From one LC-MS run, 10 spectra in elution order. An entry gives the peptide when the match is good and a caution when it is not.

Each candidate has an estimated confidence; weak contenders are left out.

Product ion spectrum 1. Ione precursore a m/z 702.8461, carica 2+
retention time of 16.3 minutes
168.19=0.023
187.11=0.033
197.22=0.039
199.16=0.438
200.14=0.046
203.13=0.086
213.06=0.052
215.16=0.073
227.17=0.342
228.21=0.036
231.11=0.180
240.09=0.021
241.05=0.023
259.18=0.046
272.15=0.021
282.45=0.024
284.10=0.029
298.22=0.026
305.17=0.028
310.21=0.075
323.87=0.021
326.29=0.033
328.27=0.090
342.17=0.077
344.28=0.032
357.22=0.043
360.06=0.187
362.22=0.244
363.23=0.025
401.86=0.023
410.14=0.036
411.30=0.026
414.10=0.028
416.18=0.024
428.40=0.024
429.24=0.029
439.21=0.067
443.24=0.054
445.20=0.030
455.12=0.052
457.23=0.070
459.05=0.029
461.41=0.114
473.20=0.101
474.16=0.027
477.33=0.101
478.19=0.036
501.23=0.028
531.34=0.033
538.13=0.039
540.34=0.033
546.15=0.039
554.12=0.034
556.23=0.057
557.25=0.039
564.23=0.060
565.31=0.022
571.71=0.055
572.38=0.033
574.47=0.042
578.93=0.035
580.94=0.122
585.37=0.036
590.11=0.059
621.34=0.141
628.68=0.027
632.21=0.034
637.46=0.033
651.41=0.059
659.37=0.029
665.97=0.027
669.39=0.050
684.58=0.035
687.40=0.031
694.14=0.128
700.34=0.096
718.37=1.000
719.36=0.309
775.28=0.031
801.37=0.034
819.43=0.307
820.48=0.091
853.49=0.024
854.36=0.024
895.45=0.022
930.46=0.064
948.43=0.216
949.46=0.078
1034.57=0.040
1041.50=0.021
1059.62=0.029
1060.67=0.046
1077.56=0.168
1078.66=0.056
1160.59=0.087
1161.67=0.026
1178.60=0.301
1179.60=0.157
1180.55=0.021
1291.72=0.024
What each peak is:
y3 +SAK	305.17
y4 +G	362.22
y5 +N[+0.9840]	477.33
y6 +S	564.23
y7 +G	621.34
y8 +P	718.37
y8^2+	360.06
y9 +T	819.43
y10 +E	948.43
y11 +E	1077.56
y12 +T	1178.60
y13 +L	1291.72
b2 +IL	227.17
b3 +T	328.27
b4 +E	457.23
b6 +ET	687.40
y4-H2O	344.28
y8-H2O	700.34
y9-H2O	801.37
y10-H2O	930.46
y12-H2O	1160.59
y12-H2O^2+	580.94
b3-H2O	310.21
b4-H2O	439.21
b6-H2O	669.39
a2	199.16
a4	429.24
a6	659.37
prec-H2O^2+	694.14
y4 iso1	363.23
y5 iso1	478.19
y6 iso1	565.31
y8 iso1	719.36
y9 iso1	820.48
y10 iso1	949.46
y11 iso1	1078.66
y12-H2O iso1	1161.67
y12 iso1	1179.60
Sequence: ILTEETPGSN[+0.9840]GSAK (98%)
PTMs: deamidation on N10
Calculated mass: 1403.6780 Da
Precursor mass error: -0.3 ppm
Share of listed intensity explained: 68%
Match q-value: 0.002
Source protein: ATPase AAA-2 domain protein (Ccel_0327, B8I5P7)

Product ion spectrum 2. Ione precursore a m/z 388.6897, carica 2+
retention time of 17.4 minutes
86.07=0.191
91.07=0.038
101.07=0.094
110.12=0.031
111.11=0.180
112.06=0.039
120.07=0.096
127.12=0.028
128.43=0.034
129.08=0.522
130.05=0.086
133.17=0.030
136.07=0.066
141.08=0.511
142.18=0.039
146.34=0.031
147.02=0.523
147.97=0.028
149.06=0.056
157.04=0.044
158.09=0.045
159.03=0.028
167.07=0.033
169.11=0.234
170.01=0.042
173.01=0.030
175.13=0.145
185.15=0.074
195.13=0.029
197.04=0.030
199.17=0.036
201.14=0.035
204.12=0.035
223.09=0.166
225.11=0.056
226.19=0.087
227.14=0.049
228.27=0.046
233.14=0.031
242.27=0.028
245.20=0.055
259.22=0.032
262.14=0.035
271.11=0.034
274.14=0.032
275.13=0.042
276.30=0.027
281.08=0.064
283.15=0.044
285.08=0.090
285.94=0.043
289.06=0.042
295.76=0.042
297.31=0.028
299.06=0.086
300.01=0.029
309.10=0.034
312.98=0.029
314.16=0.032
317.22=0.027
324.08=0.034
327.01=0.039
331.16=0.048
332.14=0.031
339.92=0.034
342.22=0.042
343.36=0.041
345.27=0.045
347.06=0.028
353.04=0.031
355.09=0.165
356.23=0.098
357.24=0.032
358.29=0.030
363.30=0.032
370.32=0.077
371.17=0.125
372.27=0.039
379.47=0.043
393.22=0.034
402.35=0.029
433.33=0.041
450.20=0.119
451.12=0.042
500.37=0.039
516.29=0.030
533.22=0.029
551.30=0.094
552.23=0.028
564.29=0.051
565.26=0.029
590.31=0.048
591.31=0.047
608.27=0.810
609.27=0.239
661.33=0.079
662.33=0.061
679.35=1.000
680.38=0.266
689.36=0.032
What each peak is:
y1 +R	175.13
y2 +S	262.14
y3 +M	393.22
y4 +G	450.20
y5 +T	551.30
y6 +G	608.27
y7 +A	679.35
b2 +PA	169.11
b3 +G	226.19
y5-H2O	533.22
y6-H2O	590.31
y7-H2O	661.33
a2	141.08
y4 iso1	451.12
y5 iso1	552.23
y6 iso1	609.27
y7 iso1	680.38
Sequence: PAGTGMSR (99%)
PTMs: none
Calculated mass: 775.3647 Da
Precursor mass error: +0.2 ppm
Share of listed intensity explained: 43%
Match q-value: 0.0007
Source protein: DNA-directed RNA polymerase subunit beta' (rpoC, B8I5N3)

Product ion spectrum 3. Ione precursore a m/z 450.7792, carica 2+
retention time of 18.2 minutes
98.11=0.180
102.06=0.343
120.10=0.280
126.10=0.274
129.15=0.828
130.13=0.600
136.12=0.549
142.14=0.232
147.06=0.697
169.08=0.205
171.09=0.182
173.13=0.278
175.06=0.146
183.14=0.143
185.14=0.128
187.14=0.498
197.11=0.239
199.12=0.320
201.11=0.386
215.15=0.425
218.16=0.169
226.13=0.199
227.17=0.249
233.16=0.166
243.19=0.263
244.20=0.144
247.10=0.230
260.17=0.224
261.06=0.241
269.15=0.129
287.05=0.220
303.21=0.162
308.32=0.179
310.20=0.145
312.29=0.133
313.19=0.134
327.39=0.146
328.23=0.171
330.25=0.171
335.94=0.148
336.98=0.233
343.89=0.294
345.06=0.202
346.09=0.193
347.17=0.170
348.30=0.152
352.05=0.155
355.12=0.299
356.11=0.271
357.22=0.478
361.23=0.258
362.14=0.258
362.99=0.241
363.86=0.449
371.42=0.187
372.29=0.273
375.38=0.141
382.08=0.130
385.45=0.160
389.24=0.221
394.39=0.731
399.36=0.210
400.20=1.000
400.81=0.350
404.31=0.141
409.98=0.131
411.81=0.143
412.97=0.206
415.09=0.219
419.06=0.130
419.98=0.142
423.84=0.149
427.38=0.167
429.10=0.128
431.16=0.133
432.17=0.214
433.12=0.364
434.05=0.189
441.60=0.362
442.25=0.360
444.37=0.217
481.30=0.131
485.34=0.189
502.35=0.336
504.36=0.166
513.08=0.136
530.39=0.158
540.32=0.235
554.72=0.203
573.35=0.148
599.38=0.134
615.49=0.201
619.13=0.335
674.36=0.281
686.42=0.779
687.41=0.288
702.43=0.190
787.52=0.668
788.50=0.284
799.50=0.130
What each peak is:
y1 +K	147.06
y2 +L	260.17
y3 +P	357.22
y4 +K	485.34
y5 +N	599.38
y6 +S	686.42
y7 +T	787.52
y7^2+	394.39
b2 +LT	215.15
y1-H2O	129.15
b2-H2O	197.11
a2	187.14
y2-NH3 or y4^2+	243.19
prec-H2O^2+	441.60
y6 iso1	687.41
y7 iso1	788.50
Sequence: LTSNKPLK (99%)
PTMs: none
Calculated mass: 899.5440 Da
Precursor mass error: -0.2 ppm
Share of listed intensity explained: 27%
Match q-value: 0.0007
Source protein: SLH domain-containing protein (Ccel_3398, B8I1Q1)

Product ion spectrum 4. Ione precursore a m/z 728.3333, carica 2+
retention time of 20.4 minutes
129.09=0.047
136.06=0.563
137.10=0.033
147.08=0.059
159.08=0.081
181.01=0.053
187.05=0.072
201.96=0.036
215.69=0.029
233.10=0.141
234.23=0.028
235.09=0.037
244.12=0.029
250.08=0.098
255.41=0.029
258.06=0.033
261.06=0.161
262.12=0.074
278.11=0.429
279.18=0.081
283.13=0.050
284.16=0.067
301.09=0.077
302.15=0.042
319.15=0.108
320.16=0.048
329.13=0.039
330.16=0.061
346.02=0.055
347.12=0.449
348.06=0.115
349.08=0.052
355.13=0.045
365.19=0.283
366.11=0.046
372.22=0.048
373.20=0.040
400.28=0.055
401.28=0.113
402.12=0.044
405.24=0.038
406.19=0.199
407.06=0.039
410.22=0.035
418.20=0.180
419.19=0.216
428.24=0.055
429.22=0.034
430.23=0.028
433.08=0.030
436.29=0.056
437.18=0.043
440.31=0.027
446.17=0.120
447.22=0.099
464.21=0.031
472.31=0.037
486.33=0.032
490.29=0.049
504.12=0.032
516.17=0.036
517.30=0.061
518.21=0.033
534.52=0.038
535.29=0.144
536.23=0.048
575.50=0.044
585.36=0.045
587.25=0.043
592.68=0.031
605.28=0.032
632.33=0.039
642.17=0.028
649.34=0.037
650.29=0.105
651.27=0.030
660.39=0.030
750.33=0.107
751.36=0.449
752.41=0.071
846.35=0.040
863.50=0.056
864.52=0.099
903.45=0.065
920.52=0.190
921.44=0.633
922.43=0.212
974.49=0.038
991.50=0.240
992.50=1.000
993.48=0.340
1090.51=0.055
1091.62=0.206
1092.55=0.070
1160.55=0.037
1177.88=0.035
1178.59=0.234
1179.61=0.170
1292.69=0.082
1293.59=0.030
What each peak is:
y1 +K	147.08
y3 +GN[+0.9840]	319.15
y4 +S	406.19
y6 +DE	650.29
y7 +T	751.36
y8 +I	864.52
y9 +G	921.44
y10 +A	992.50
y11 +V	1091.62
y12 +S	1178.59
y13 +N	1292.69
b2 +YN	278.11
b3 +S	365.19
b4 +V	464.21
y2-H2O	244.12
y6-H2O	632.33
y8-H2O	846.35
y10-H2O	974.49
y12-H2O	1160.55
b2-NH3	261.06
b3-H2O	347.12
b4-H2O	446.17
a2	250.08
a4	436.29
y5 or b5	535.29
b3 iso1	366.11
y4 iso1	407.06
y6 iso1	651.27
y7 iso1	752.41
y9 iso1	922.43
y10 iso1	993.48
y11 iso1	1092.55
y12 iso1	1179.61
y13 iso1	1293.59
Sequence: YNSVAGITDESGN[+0.9840]K (99%)
PTMs: deamidation on N13
Calculated mass: 1454.6525 Da
Precursor mass error: -0.3 ppm
Share of listed intensity explained: 58%
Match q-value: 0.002
Source protein: SLH domain-containing protein (Ccel_3398, B8I1Q1)

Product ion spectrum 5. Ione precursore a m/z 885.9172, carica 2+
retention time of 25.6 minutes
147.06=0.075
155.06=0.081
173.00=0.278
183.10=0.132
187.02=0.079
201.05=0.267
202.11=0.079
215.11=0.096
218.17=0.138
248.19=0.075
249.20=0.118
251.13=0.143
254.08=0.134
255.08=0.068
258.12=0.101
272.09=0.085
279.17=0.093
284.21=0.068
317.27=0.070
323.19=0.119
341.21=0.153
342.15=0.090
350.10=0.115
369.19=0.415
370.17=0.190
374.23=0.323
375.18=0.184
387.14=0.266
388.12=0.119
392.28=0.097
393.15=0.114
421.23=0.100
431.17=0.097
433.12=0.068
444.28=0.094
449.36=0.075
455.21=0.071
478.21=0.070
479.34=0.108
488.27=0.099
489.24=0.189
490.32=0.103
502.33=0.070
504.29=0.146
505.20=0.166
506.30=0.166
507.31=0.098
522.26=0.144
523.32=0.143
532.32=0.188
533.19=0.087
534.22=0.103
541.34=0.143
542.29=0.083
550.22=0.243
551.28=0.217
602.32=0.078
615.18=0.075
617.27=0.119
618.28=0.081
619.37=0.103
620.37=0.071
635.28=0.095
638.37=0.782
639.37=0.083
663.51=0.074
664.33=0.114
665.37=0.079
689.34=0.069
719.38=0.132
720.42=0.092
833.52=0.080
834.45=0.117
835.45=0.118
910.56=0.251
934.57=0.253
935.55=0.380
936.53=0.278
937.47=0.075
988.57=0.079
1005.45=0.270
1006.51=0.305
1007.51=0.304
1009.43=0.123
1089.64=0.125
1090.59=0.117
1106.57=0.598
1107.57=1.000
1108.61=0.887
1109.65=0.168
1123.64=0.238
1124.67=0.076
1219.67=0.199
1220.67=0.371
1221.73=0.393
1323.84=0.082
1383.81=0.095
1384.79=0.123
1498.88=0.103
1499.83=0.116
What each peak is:
y1 +K	147.06
y2 +A	218.17
y3 +V	317.27
y4 +G	374.23
y5 +D	489.24
y6 +E	618.28
y7 +T	719.38
y8 +N	833.52
y9 +T	934.57
y10 +A	1005.45
y11 +T	1106.57
y12 +I	1219.67
b2 +EA	201.05
b3 +A	272.09
b4 +D	387.14
b5 +Y	550.22
b8 +ITA	835.45
y10-NH3	988.57
b2-H2O	183.10
b3-H2O	254.08
b4-H2O	369.19
a2	173.00
a5	522.26
a6	635.28
Sequence: EAADYITATNTEDGVAK selected as M+2 (95%)
PTMs: none
Calculated mass: 1767.8163 Da
Share of listed intensity explained: 28%
Source protein: Cof-like hydrolase (Ccel_2207, B8I4P5)

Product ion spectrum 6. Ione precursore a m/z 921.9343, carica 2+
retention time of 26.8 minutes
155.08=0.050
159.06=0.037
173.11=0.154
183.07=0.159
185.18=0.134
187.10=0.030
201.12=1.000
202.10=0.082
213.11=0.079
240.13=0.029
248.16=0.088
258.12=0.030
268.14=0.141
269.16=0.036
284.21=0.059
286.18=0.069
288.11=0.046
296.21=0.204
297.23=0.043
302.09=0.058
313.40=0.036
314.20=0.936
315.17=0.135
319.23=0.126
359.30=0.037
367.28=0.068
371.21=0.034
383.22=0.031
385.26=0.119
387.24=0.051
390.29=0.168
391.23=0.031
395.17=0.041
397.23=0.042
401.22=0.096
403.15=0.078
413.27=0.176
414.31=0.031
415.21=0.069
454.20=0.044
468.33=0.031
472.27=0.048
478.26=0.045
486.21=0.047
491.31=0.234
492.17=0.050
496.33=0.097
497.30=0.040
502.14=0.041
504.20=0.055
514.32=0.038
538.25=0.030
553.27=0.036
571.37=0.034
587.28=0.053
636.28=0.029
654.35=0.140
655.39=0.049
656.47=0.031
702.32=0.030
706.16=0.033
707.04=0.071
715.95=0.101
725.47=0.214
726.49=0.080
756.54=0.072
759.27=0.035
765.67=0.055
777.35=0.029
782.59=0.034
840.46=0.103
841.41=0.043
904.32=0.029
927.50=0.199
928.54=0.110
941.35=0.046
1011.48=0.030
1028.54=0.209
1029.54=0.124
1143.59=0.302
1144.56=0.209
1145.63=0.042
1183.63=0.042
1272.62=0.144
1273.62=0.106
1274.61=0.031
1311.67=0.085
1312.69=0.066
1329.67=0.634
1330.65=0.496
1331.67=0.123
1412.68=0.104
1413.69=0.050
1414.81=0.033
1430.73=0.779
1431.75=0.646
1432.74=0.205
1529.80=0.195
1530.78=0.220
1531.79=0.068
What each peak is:
y2 +TK	248.16
y3 +A	319.23
y4 +A	390.29
y5 +T	491.31
y6 +Y	654.35
y7 +A	725.47
y8 +D	840.46
y9 +S	927.50
y10 +T	1028.54
y11 +N[+0.9840]	1143.59
y12 +E	1272.62
y13 +G	1329.67
y14 +T	1430.73
y14^2+	715.95
y15 +V	1529.80
b2 +EA	201.12
b3 +I	314.20
b4 +V	413.27
b5 +T	514.32
b6 +G	571.37
y10-NH3	1011.48
y13-H2O	1311.67
y14-H2O	1412.68
b2-H2O	183.07
b3-H2O	296.21
b5-H2O	496.33
b6-H2O	553.27
a2	173.11
a3	286.18
a4	385.26
y4 iso1	391.23
b4 iso1	414.31
y5 iso1	492.17
y6 iso1	655.39
y7 iso1	726.49
y8 iso1	841.41
y9 iso1	928.54
y10 iso1	1029.54
y11 iso1	1144.56
y12 iso1	1273.62
y13 iso1	1330.65
y14 iso1	1431.75
y15 iso1	1530.78
Sequence: EAIVTGEN[+0.9840]TSDAYTAATK (95%)
PTMs: deamidation on N8
Calculated mass: 1841.8531 Da
Precursor mass error: +0.5 ppm
Share of listed intensity explained: 74%
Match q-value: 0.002
Source protein: Small ribosomal subunit protein bS20 (rpsT, B8I3I4)

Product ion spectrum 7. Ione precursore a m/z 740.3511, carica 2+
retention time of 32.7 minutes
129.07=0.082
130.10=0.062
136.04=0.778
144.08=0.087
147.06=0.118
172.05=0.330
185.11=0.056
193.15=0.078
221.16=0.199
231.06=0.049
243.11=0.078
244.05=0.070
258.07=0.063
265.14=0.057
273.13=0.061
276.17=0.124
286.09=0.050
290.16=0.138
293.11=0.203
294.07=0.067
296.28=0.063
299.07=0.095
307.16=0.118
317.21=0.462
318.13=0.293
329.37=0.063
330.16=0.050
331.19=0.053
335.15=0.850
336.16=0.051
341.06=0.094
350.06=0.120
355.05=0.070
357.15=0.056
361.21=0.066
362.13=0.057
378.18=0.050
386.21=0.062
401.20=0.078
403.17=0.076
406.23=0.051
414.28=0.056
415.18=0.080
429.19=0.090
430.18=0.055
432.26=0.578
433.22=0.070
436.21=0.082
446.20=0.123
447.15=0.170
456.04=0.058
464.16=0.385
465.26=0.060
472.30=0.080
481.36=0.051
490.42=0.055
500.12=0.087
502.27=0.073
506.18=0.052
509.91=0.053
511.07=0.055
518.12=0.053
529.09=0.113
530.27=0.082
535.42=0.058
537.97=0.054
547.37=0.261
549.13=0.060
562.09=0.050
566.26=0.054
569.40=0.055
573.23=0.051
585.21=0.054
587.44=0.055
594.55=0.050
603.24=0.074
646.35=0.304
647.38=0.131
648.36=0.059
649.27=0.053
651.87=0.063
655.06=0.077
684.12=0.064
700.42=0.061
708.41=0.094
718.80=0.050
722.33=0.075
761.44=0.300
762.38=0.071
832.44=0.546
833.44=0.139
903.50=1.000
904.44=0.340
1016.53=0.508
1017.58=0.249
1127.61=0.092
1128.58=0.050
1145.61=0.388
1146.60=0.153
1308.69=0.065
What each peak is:
y1 +K	147.06
y3 +GL	317.21
y4 +N[+0.9840]	432.26
y5 +D	547.37
y6 +V	646.35
y7 +D	761.44
y8 +A	832.44
y9 +A	903.50
y10 +I	1016.53
y11 +E	1145.61
y12 +Y	1308.69
b2 +NG	172.05
b3 +Y	335.15
b4 +E	464.16
b6 +IA	648.36
y1-H2O	129.07
y2-NH3	243.11
y4-H2O	414.28
y4-NH3	415.18
y11-H2O	1127.61
b4-H2O	446.20
b4-NH3	447.15
a2	144.08
a3	307.16
a4	436.21
immonium Y	136.04
y4 iso1	433.22
b4 iso1	465.26
y6 iso1	647.38
y7 iso1	762.38
y8 iso1	833.44
y9 iso1	904.44
y10 iso1	1017.58
y11 iso1	1146.60
Sequence: NGYEIAADVDN[+0.9840]GLK (98%)
PTMs: deamidation on N11
Calculated mass: 1478.6889 Da
Precursor mass error: -0.8 ppm
Share of listed intensity explained: 65%
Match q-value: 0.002
Source protein: Stage 0 sporulation protein A homolog (Ccel_2037, B8I3P0)

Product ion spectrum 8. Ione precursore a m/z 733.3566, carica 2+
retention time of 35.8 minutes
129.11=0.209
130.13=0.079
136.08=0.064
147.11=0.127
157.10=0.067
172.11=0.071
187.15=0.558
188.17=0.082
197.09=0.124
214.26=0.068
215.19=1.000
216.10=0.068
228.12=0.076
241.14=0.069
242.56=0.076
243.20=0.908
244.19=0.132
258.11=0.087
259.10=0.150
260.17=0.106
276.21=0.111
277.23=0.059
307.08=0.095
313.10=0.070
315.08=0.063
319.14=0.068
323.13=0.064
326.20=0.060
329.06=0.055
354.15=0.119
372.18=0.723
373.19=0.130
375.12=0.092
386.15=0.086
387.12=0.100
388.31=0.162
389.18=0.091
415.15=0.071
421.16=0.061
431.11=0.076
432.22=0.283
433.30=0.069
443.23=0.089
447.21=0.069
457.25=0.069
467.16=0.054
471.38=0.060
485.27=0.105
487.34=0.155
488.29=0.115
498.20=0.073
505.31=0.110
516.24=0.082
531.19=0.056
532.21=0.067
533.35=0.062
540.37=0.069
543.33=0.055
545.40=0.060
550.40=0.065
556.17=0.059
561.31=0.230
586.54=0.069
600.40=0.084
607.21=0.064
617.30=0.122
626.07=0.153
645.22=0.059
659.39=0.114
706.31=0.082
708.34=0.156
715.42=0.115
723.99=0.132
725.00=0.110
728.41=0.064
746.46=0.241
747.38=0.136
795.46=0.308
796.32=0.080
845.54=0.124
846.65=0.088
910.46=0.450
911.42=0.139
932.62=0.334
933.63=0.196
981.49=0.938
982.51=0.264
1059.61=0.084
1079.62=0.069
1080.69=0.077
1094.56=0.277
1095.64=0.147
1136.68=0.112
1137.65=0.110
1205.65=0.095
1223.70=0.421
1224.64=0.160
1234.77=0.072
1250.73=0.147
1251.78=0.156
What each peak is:
y1 +K	147.11
y2 +E	276.21
y3 +V	375.12
y4 +G	432.22
y5 +E	561.31
y6 +F	708.34
y7 +S	795.46
y8 +N[+0.9840]	910.46
y9 +A	981.49
y10 +I	1094.56
y11 +E	1223.70
b2 +LE	243.20
b3 +E	372.18
b4 +I	485.27
y1-H2O	129.11
y4-NH3	415.15
y5-H2O	543.33
b3-H2O	354.15
a2	215.19
a4	457.25
b3 iso1	373.19
y4 iso1	433.30
y7 iso1	796.32
y8 iso1	911.42
y9 iso1	982.51
y10 iso1	1095.64
y11 iso1	1224.64
Sequence: LEEIAN[+0.9840]SFEGVEK (98%)
PTMs: deamidation on N6
Calculated mass: 1464.6984 Da
Precursor mass error: +0.2 ppm
Share of listed intensity explained: 51%
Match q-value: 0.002
Source protein: Ribonuclease Y (rny, B8I762)

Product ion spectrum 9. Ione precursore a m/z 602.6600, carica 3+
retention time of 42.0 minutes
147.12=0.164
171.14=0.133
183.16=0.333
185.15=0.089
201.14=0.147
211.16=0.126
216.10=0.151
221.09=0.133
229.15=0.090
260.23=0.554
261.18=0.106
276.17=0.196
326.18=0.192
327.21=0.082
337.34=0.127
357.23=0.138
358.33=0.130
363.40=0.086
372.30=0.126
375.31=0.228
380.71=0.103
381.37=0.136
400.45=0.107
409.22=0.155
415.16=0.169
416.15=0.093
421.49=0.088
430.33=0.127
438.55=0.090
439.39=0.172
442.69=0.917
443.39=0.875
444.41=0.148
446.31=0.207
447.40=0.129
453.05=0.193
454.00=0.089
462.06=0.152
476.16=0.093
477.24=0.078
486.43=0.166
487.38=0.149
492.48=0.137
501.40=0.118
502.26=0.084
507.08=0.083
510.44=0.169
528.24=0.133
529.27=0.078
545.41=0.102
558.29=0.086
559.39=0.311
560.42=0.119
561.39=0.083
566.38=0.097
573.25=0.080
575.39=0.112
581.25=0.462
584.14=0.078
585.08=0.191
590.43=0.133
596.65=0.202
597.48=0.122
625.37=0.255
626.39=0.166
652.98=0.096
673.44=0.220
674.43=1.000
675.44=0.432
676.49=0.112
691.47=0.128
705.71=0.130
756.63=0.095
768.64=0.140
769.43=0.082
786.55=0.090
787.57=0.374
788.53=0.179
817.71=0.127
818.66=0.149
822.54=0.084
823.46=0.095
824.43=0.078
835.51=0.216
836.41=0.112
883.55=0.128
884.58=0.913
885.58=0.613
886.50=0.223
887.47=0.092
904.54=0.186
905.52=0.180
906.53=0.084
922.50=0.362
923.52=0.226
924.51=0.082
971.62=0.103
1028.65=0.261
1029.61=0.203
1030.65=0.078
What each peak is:
y1 +K	147.12
y2 +L	260.23
y4 +AD	446.31
y5 +L	559.39
y6 +N[+0.9840]	674.43
y7 +I	787.57
y8 +P	884.58
y8^2+	442.69
y9 +S	971.62
y9^2+	486.43
y10 +G	1028.65
b2 +FK	276.17
b5 +VTN	590.43
b6 +T	691.47
b8 +SG	835.51
b9 +S	922.50
b9^2+	462.06
b10^2+ +P	510.44
b6-H2O	673.44
b9-H2O	904.54
y3-H2O or b3-H2O	357.23
y3 or b3	375.31
y5 iso1	560.42
y6 iso1	675.44
y7 iso1	788.53
b8 iso1	836.41
y8 iso1	885.58
b9 iso1	923.52
y10 iso1	1029.61
Sequence: FKVTNTSGSPIN[+0.9840]LADLK (95%)
PTMs: deamidation on N12
Calculated mass: 1804.9571 Da
Precursor mass error: +0.6 ppm
Share of listed intensity explained: 48%
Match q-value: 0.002
Source protein: Cellulosome anchoring protein cohesin region (Ccel_0728, B8I7V0)

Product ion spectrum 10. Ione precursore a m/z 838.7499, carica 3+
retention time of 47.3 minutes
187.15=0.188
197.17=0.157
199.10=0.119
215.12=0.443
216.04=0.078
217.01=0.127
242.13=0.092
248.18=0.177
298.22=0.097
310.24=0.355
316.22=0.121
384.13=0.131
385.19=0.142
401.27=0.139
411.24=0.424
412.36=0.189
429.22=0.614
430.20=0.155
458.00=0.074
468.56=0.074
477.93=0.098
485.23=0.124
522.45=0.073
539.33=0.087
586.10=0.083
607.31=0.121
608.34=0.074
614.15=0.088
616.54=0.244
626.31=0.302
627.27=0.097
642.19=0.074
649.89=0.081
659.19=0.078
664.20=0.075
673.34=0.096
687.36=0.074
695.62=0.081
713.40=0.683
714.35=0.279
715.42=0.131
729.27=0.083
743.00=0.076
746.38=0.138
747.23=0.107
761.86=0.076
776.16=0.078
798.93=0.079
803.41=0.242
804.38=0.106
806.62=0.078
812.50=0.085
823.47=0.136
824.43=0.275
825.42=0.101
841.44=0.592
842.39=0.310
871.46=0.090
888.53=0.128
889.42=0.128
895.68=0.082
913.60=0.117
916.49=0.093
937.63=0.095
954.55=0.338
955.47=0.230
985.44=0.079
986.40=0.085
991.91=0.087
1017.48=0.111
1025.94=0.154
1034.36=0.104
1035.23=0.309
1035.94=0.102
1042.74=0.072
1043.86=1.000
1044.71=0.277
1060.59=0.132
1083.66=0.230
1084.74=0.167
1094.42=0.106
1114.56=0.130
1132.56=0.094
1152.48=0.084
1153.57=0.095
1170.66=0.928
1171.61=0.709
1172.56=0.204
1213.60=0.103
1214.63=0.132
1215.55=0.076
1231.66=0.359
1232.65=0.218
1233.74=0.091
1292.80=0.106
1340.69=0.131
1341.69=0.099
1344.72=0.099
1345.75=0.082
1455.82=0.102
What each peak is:
y2 +TK	248.18
y3 +Y	411.24
y4 +Q	539.33
y5 +S	626.31
y6 +S	713.40
y7 +Q	841.44
y8 +L	954.55
y8^2+	477.93
y9 +E	1083.66
y10 +S	1170.66
y11^2+ +I	642.19
y12 +G	1340.69
y17^2+	937.63
y19^2+ +PN[+0.9840]	1043.86
b2 +IT	215.12
b4 +LT	429.22
b8	812.50
b9 +T	913.60
b10 +F	1060.59
b12 +NG	1231.66
b12^2+	616.54
b13 +I	1344.72
b13^2+	673.34
y7-H2O	823.47
y7-NH3	824.43
y10-NH3	1153.57
b2-H2O	197.17
b3-H2O	310.24
b12-H2O	1213.60
b12-H2O^2+	607.31
a2	187.15
a4	401.27
b4 iso1	430.20
y5 iso1	627.27
y6 iso1	714.35
y7-NH3 iso1	825.42
y7 iso1	842.39
y8 iso1	955.47
y9 iso1	1084.74
y10 iso1	1171.61
b12 iso1	1232.65
y12 iso1	1341.69
b13 iso1	1345.75
Sequence: ITLTPN[+0.9840]GNTFNGISELQSSQYTK (70%) / ITLTPNGN[+0.9840]TFNGISELQSSQYTK (20%)
The fragments leave the site open.
Source protein: Cellulosome anchoring protein cohesin region (Ccel_0728, B8I7V0)

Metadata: The sample: organism: Ruminiclostridium cellulolyticum + Desulfovibrio vulgaris + Methanospirillum hungatei + Methanosaeta concilii; strain: H10 + Hildenborough + JF-1 + GP6; material: cells (quad-culture cell pellet); medium: modified VM medium with 10 g/L cellulose. The digestion used trypsin. Recorded with HCD fragmentation (instrument: LTQ Orbitrap Elite). Fragment m/z values are accurate only to about 0.5.